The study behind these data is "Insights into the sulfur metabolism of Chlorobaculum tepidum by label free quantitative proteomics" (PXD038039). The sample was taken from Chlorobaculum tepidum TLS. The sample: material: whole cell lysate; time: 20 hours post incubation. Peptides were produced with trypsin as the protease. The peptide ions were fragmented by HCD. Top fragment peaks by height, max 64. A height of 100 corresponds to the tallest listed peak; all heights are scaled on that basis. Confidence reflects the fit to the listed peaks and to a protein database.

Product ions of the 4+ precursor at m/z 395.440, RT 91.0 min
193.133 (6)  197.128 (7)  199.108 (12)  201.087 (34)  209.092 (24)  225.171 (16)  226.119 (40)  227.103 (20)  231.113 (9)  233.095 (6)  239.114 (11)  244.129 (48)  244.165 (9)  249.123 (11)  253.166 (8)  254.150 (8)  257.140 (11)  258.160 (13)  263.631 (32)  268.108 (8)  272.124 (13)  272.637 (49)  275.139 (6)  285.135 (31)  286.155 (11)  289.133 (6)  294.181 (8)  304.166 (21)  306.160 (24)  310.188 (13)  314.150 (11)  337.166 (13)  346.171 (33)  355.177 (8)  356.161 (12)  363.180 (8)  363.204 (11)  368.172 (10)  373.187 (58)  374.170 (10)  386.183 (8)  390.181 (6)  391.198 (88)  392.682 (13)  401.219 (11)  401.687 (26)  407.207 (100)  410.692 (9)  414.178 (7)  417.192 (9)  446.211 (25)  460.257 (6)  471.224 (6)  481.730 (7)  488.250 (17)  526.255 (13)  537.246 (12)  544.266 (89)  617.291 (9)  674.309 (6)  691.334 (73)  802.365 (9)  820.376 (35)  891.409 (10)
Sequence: DKFPEAAEFHTMR
ID confidence: confident
Mods: none; Formula: C70H103N19O21S; Monoisotopic mass: 1577.7297 Da; Bonds covered: 10 of 12; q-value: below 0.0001; Protein match: Sulfite reductase, dissimilatory-type, alpha subunit (dsrA-1, Q8K5E9); Residues the ladder does not order: D1-K2, M12-R13
Peak identities:
193.133 (6) [?]  197.128 (7) [?]  199.108 (12) [?]  201.087 (34) [int EA]  209.092 (24) [?]  225.171 (16) [?]  226.119 (40) [b2-H2O+]  227.103 (20) [b2-NH3+]  231.113 (9) [?]  233.095 (6) [int TM]  239.114 (11) [int HT]  244.129 (48) [b2+]  244.165 (9) [?]  249.123 (11) [?]  253.166 (8) [?]  254.150 (8) [?]  257.140 (11) [int FH-CO]  258.160 (13) [?]  263.631 (32) [y4-H2O++]  268.108 (8) [?]  272.124 (13) [int EAA]  272.637 (49) [y4++]  275.139 (6) [?]  285.135 (31) [int FH]  286.155 (11) [?]  289.133 (6) [y2-NH3+]  294.181 (8) [?]  304.166 (21) [?]  306.160 (24) [y2+]  310.188 (13) [?]  314.150 (11) [?]  337.166 (13) [y5-H2O++]  346.171 (33) [y5++]  355.177 (8) [?]  356.161 (12) [?]  363.180 (8) [?]  363.204 (11) [a3+]  368.172 (10) [int FHT-H2O]  373.187 (58) [b3-H2O+]  374.170 (10) [b3-NH3+]  386.183 (8) [int FHT]  390.181 (6) [y3-NH3+]  391.198 (88) [b3+]  392.682 (13) [?]  401.219 (11) [?]  401.687 (26) [y6-H2O++]  407.207 (100) [y3+]  410.692 (9) [y6++]  414.178 (7) [int EFH]  417.192 (9) [?]  446.211 (25) [y7++]  460.257 (6) [a4+]  471.224 (6) [b4-NH3+]  481.730 (7) [y8++]  488.250 (17) [b4+]  526.255 (13) [y4-H2O+]  537.246 (12) [y9-H2O++]  544.266 (89) [y4+]  617.291 (9) [b5+]  674.309 (6) [y5-NH3+]  691.334 (73) [y5+]  802.365 (9) [y6-H2O+]  820.376 (35) [y6+]  891.409 (10) [y7+]